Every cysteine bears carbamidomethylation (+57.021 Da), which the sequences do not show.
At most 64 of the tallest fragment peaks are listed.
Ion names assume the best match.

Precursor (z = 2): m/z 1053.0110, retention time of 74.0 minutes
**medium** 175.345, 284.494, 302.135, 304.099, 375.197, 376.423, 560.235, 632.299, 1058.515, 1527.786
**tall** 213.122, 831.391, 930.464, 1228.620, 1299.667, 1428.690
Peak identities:
y3 +AER 375.197
y5 +QE 632.299
y7 +AQ 831.391
y8 +V 930.464
y9 +Q 1058.515
y10 +K[+42.0106] 1228.620
y11 +A 1299.667
y12 +E 1428.690
y13 +V 1527.786
b5-18 560.235
internal TEA 302.135
Likeliest peptide: EFTEAVEAK[+42.0106]QVAQQEAER (near certain, 99%)
Modified residues: acetylation on K9
Precursor error: +0.1 ppm
Cleavages seen: 9 of 17
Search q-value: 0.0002
Order taken from the database: E1-A5, A12-Q13, Q14-E15, A16-R18

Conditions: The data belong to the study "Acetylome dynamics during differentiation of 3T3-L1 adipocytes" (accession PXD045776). The sample under study is from Mus musculus. Conditions of this sample: strain: 3T3-L1; material: differentiating adipocyte cells; extract: acetyl-lysine peptide immunoaffinity enrichment. The peptides come from proteins digested with trypsin. Spectra were acquired on Q Exactive HF.